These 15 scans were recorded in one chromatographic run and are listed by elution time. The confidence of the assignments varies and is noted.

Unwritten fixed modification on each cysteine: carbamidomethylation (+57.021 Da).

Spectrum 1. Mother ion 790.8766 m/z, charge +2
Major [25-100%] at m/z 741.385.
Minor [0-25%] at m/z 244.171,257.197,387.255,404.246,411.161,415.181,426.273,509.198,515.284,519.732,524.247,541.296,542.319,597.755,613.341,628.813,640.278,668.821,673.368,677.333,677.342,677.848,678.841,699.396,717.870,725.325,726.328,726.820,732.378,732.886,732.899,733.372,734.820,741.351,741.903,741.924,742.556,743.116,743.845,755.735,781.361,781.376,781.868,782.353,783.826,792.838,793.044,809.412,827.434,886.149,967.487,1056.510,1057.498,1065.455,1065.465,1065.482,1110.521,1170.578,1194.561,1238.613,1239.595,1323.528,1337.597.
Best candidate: KKEEPSQNDIS[+79.9663]PK as its M+1 isotope (90%)
Peak identities:
| m/z | ion |
|---|---|
| 741.385 | p-H3PO4(2+) |
| 515.284 | b4 |
| 726.328 | y12(2+) |
| 781.868 | p-NH3(2+) |
| 524.247 | y4 |
| 411.161 | y3 |
| 967.487 | y9-H3PO4 |
| 781.361 | p-H2O(2+) |
| 1238.613 | b11-H3PO4 |
| 677.333 | y12-H3PO4(2+) |
| 1056.510 | b9 |
| 426.273 | y4-H3PO4 |
| 257.197 | b2 |
| 1323.528 | y11 |
| 541.296 | y5-H3PO4 |
| 1065.465 | y9 |
| 827.434 | b7 |
| 597.755 | y10(2+) |
| 809.412 | b7-H2O |

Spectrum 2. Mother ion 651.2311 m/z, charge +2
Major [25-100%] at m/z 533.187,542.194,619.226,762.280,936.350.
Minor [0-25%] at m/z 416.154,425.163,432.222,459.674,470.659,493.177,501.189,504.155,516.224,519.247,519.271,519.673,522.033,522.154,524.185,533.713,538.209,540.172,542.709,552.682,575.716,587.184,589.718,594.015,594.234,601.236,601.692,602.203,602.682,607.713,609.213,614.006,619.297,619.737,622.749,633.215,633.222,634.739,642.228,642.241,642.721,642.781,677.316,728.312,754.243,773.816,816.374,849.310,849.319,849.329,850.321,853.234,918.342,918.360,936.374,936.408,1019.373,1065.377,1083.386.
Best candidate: SMM[+15.9949]SSY[+79.9663]SAADR (99%)
Peak identities:
| m/z | ion |
|---|---|
| 936.350 | y8 |
| 542.194 | y9(2+) |
| 533.187 | y9-H2O(2+) |
| 619.226 | p-CH4SO(2+) |
| 762.280 | y6 |
| 1083.386 | y9 |
| 607.713 | y10(2+) |
| 432.222 | y4 |
| 642.228 | p-H2O(2+) |
| 425.163 | y7(2+) |
| 918.342 | y8-H2O |
| 540.172 | b5 |
| 416.154 | y7-H2O(2+) |
| 519.247 | y5 |
| 642.721 | p-NH3(2+) |
| 459.674 | y8-H2O(2+) |
| 849.310 | y7 |
| 1065.377 | y9-H2O |
| 575.716 | y10-CH4SO(2+) |

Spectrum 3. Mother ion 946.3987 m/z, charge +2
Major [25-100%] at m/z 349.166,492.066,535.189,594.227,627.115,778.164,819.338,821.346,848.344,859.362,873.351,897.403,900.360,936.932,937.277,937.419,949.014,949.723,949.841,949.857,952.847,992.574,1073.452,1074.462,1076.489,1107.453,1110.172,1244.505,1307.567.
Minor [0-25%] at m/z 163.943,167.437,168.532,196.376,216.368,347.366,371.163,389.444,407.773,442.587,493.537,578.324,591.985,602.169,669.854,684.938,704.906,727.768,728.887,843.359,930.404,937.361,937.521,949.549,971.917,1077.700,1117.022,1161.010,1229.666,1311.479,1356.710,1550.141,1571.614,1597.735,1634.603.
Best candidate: KY[+79.9663]YLHDDREGEGSDK (50%); KYY[+79.9663]LHDDREGEGSDK (35%)
Peak identities, taking the likeliest candidate:
| m/z | ion |
|---|---|
| 873.351 | b14(2+) |
| 349.166 | y3 |
| 535.189 | b3 |
| 900.360 | b6 |
| 897.403 | p-H3PO4(2+) |
| 1244.505 | y11 |
| 1107.453 | y10 |

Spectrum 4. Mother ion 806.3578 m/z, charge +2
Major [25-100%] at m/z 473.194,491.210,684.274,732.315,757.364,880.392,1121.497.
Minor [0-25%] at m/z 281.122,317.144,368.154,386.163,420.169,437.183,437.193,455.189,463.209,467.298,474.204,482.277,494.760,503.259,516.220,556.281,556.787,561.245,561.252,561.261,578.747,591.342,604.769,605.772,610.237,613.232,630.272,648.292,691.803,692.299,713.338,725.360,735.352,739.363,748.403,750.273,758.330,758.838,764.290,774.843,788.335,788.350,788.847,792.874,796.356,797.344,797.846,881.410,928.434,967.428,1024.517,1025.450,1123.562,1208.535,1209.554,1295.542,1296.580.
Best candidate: AASSSSPGSPVASS[+79.9663]PSR (60%); AASSSSPGSPVASSPS[+79.9663]R (25%); AASSSSPGSPVAS[+79.9663]SPSR (10%)
Peak identities, taking the likeliest candidate:
| m/z | ion |
|---|---|
| 1121.497 | y11 |
| 757.364 | p-H3PO4(2+) |
| 880.392 | y8 |
| 491.210 | b6 |
| 732.315 | b9 |
| 473.194 | b6-H2O |
| 684.274 | y6 |
| 317.144 | b4 |
| 797.846 | p-NH3(2+) |
| 1208.535 | y12 |
| 386.163 | b5-H2O |
| 797.344 | p-H2O(2+) |
| 613.232 | y5 |
| 692.299 | y14(2+) 13C |
| 967.428 | y9 |
| 648.292 | y13(2+) |
| 928.434 | b11 |
| 1295.542 | y13 |
| 691.803 | y14(2+) |
| 561.252 | y11(2+) |
| 604.769 | y12(2+) |

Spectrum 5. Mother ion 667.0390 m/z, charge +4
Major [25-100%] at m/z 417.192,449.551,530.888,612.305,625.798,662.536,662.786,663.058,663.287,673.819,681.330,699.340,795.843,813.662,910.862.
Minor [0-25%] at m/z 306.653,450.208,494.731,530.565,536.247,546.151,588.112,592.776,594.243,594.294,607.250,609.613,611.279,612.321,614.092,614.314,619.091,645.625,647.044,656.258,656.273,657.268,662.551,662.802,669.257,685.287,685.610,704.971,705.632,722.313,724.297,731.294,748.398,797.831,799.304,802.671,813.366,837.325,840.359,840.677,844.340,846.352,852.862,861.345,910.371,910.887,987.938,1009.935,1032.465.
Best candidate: ARPATDSFDDY[+79.9663]PPRRGDDSFGDK (90%)
Peak identities:
| m/z | ion |
|---|---|
| 449.551 | y12(3+) |
| 699.340 | b7 |
| 673.819 | y12(2+) |
| 662.536 | p-H2O(4+) |
| 662.786 | p-NH3(4+) |
| 681.330 | b7-H2O |
| 612.305 | b6 |
| 852.862 | y14(2+) |
| 594.294 | b6-H2O |
| 530.565 | y13(3+) |
| 656.273 | y16(3+) |
| 840.359 | b22(3+) |
| 306.653 | b6(2+) |
| 607.250 | y15(3+) |
| 910.371 | y15(2+) |
| 685.287 | y17(3+) |
| 844.340 | y14-NH3(2+) |
| 594.243 | int. Y[+79.9663]PPR |
| 704.971 | b18(3+) |

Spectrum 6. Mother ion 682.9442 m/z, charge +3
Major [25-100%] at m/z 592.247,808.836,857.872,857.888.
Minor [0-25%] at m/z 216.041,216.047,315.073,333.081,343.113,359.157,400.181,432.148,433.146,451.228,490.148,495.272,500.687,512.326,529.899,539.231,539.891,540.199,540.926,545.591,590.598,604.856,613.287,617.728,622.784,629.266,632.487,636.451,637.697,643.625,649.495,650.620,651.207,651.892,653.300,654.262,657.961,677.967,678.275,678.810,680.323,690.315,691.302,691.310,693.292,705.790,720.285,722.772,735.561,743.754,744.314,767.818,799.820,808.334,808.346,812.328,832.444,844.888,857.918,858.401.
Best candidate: GPGTHMSEPPHNNMQVY[+79.9663]A (60%)
Peak identities:
| m/z | ion |
|---|---|
| 857.872 | b16(2+) |
| 744.314 | b14(2+) |
| 216.041 | imm Y(ph) |
| 315.073 | y2-H2O |
| 333.081 | y2 |
| 808.346 | b15(2+) |
| 432.148 | y3 |
| 799.820 | b15-NH3(2+) |

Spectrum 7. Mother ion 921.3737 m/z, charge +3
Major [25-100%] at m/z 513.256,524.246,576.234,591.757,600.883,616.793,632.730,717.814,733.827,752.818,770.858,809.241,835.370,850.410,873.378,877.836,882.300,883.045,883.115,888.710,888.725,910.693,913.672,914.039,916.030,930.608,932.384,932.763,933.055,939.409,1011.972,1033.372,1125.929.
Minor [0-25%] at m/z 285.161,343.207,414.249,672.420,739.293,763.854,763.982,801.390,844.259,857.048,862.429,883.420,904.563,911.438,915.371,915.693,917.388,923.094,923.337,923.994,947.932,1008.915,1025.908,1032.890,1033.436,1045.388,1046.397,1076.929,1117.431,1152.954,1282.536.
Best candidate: RQPMPS[+79.9663]PSEGSLSS[+79.9663]GGMDQGSDAPAR (15%); RQPMPS[+79.9663]PSEGSLS[+79.9663]SGGMDQGSDAPAR (15%); RQPMPSPS[+79.9663]EGSLSS[+79.9663]GGMDQGSDAPAR (10%); RQPMPSPSEGS[+79.9663]LSS[+79.9663]GGMDQGSDAPAR (10%)
Peak identities, taking the likeliest candidate:
| m/z | ion |
|---|---|
| 888.710 | p-H3PO4(3+) |
| 932.384 | b18-H3PO4(2+) |
| 1125.929 | b22-H3PO4(2+) |
| 916.030 | p-NH3(3+) 13C |
| 513.256 | b4 |
| 717.814 | b13(2+) |
| 801.390 | y8 |
| 414.249 | y4 |
| 343.207 | y3 |
| 1117.431 | b21(2+) |
| 915.371 | p-H2O(3+) |
| 915.693 | p-NH3(3+) |
| 1045.388 | b19(2+) |

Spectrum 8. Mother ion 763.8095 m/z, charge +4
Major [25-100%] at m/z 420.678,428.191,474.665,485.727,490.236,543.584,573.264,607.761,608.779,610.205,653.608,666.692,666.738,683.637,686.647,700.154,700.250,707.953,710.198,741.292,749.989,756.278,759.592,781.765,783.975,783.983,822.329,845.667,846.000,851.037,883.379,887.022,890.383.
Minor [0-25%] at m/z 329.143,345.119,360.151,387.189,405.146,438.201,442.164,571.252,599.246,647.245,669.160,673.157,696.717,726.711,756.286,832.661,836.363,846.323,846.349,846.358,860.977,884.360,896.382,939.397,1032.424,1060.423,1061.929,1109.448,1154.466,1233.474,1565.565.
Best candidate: GTDMLADGGDGGEFDREDEDPEY[+79.9663]KPTR (60%)
Peak identities:
| m/z | ion |
|---|---|
| 846.000 | y22(3+) 13C |
| 845.667 | y22(3+) |
| 428.191 | y6-H2O(2+) |
| 607.761 | y9(2+) |
| 485.727 | y7(2+) |
| 883.379 | y23(3+) |
| 1060.423 | y17(2+) |
| 405.146 | b4 |
| 571.252 | b6-H2O |
| 599.246 | y9-NH3(2+) |
| 1109.448 | y18-NH3(2+) |

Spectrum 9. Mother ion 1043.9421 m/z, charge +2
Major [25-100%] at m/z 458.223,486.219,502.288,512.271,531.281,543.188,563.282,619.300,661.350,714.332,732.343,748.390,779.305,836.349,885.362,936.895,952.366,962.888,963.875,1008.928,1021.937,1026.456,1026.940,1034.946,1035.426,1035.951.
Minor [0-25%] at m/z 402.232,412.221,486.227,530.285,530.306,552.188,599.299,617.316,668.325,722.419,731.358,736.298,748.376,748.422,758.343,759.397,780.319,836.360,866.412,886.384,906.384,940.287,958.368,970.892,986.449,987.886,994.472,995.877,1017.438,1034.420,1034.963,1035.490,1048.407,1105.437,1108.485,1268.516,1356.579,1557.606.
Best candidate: VDTTLSDSY[+79.9663]NYSGTENLK (65%); VDTTLSDSYNY[+79.9663]SGTENLK (20%)
Peak identities, taking the likeliest candidate:
| m/z | ion |
|---|---|
| 502.288 | a5 |
| 1034.946 | p-H2O(2+) |
| 661.350 | y6 |
| 512.271 | b5-H2O |
| 1035.426 | p-NH3(2+) |
| 714.332 | b7-H2O |
| 936.895 | y16(2+) |
| 779.305 | y13(2+) |
| 732.343 | b7 |
| 748.390 | y7 |
| 458.223 | int. TENL |
| 886.384 | y15(2+) |
| 1557.606 | y13 |
| 530.285 | b5 |
| 731.358 | y7-NH3 |
| 617.316 | b6 |
| 1268.516 | y10 |
| 599.299 | b6-H2O |

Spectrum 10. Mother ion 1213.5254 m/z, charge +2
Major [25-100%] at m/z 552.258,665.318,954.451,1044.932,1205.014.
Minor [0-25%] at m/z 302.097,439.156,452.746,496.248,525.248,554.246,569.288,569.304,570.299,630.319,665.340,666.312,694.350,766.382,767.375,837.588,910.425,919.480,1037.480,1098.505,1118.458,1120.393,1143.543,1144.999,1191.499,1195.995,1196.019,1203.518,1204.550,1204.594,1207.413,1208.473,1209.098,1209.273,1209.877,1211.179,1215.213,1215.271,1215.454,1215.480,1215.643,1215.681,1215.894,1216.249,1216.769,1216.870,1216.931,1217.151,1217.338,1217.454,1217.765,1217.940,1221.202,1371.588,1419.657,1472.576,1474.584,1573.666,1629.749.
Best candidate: HGDEIITSTTS[+79.9663]NYETQTFSSK (35%); HGDEIITSTTSNY[+79.9663]ETQTFSSK (35%); HGDEIITSTT[+79.9663]SNYETQTFSSK (10%)
Peak identities, taking the likeliest candidate:
| m/z | ion |
|---|---|
| 1205.014 | p-NH3(2+) |
| 552.258 | y5-NH3 |
| 665.318 | b6 |
| 1044.932 | b18-NH3(2+) |
| 954.451 | b9 |
| 302.097 | int. GDE |
| 569.288 | y5 |
| 439.156 | b4 |
| 1204.550 | y10 |
| 1037.480 | b10-H2O |
| 1472.576 | y12 |
| 1573.666 | y13 |
| 766.382 | b7 |
| 1144.999 | y20(2+) |
| 910.425 | y8-NH3 |

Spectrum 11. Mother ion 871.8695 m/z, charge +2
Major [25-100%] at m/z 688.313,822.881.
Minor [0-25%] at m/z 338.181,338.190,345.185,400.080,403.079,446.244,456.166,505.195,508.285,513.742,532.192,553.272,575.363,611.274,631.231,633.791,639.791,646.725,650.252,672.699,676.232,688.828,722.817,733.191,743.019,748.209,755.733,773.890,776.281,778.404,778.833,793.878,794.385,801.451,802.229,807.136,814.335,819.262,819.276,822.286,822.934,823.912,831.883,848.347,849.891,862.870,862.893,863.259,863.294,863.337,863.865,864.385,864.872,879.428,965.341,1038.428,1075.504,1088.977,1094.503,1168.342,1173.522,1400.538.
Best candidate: SLS[+79.9663]PGGAALGY[+79.9663]RDYR (70%); SLS[+79.9663]PGGAALGYRDY[+79.9663]R (10%); S[+79.9663]LSPGGAALGY[+79.9663]RDYR (10%)
Peak identities, taking the likeliest candidate:
| m/z | ion |
|---|---|
| 822.881 | p-H3PO4(2+) |
| 688.313 | y12(2+) |
| 722.817 | y13-H3PO4(2+) |
| 650.252 | b7 |
| 338.181 | y2 |
| 639.791 | y11(2+) |
| 611.274 | y10(2+) |
| 862.870 | p-H2O(2+) |

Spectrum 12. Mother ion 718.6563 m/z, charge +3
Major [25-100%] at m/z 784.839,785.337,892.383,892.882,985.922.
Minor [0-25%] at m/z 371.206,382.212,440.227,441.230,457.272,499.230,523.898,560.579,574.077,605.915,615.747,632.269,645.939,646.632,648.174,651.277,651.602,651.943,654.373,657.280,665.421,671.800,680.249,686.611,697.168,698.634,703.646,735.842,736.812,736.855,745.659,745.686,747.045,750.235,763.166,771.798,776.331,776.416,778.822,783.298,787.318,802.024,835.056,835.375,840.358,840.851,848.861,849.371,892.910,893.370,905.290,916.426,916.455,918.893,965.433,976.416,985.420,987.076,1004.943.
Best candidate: AIWSQPELAY[+79.9663]EEHHAHR (90%)
Peak identities:
| m/z | ion |
|---|---|
| 785.337 | y12(2+) 13C |
| 784.839 | y12(2+) |
| 892.882 | y14(2+) 13C |
| 892.383 | y14(2+) |
| 985.922 | y15(2+) 13C |
| 657.280 | y15(3+) |
| 985.420 | y15(2+) |
| 371.206 | b3 |
| 840.358 | y13-NH3(2+) |
| 849.371 | y13(2+) 13C |
| 499.230 | int. WSQP |
| 976.416 | y15-H2O(2+) |
| 671.800 | y10(2+) |
| 776.331 | y12-NH3(2+) |
| 783.298 | int. PELAY[+79.9663]E |
| 848.861 | y13(2+) |
| 440.227 | b4-H2O |

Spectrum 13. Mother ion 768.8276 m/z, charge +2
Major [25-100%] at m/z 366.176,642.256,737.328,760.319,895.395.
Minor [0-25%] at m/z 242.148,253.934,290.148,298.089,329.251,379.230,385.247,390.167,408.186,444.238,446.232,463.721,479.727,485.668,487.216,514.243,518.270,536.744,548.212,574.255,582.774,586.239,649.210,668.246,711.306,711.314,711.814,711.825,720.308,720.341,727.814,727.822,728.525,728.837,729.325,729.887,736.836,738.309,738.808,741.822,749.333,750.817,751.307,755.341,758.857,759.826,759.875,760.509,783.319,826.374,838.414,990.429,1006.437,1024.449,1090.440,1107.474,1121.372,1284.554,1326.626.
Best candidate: DHIM[+15.9949]EIFSTY[+79.9663]GK (98%)
Peak identities:
| m/z | ion |
|---|---|
| 760.319 | p-NH3(2+) |
| 737.328 | b6-H2O |
| 895.395 | y7 |
| 642.256 | b5 |
| 366.176 | b3 |
| 1024.449 | y8 |
| 548.212 | y4 |
| 1006.437 | y8-H2O |
| 755.341 | b6 |
| 536.744 | b9-H2O(2+) |
| 1284.554 | y10 |
| 711.814 | y11(2+) 13C |
| 1107.474 | y9-CH4SO |
| 390.167 | int. IM[+15.9949]E |
| 759.826 | p-H2O(2+) |
| 586.239 | y9(2+) |
| 838.414 | b7-CH4SO |
| 711.314 | y11(2+) |

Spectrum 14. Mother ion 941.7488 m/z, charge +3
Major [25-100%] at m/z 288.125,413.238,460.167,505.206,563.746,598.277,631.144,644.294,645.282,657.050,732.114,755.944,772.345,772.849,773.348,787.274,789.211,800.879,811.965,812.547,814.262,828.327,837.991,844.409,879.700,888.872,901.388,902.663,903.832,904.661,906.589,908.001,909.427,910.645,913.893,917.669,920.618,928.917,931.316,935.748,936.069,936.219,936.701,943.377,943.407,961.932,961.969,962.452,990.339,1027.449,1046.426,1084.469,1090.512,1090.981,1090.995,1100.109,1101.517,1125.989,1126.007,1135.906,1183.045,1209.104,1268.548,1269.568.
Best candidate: ATDGDLAQEPGPGLTFEDSGNPKS[+79.9663]PDK (45%); ATDGDLAQEPGPGLTFEDS[+79.9663]GNPKSPDK (10%)
Peak identities, taking the likeliest candidate:
| m/z | ion |
|---|---|
| 961.932 | y18(2+) |
| 901.388 | b9 |
| 1126.007 | y21(2+) |
| 644.294 | b7 |
| 460.167 | b5 |
| 936.069 | p-NH3(3+) |
| 935.748 | p-H2O(3+) |
| 772.345 | b8 |
| 1268.548 | y24(2+) |

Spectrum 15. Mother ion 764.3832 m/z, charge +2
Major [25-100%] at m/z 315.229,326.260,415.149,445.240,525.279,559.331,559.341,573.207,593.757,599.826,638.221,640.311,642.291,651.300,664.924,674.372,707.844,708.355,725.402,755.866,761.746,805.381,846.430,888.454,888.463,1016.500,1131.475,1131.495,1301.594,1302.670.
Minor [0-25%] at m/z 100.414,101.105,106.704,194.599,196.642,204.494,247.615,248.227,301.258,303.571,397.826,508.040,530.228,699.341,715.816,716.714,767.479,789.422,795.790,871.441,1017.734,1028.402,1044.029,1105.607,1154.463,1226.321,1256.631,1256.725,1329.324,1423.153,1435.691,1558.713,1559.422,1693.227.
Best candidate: LIVAY[+79.9663]VDDLDRR (90%)
Peak identities:
| m/z | ion |
|---|---|
| 707.844 | y11(2+) |
| 559.331 | y4 |
| 640.311 | b5 |
| 651.300 | y10(2+) |
| 755.866 | p-NH3(2+) |
| 888.454 | y7 |
| 1131.475 | y8 |
| 642.291 | y10-H2O(2+) |
| 1301.594 | y10 |

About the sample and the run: Sample species: Homo sapiens. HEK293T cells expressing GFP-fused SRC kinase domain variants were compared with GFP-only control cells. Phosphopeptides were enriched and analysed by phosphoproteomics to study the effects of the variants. Sample details: strain: HEK293T; material: cell lysate; extract: TiO2 phosphopeptide enrichment. The proteins were cleaved with trypsin.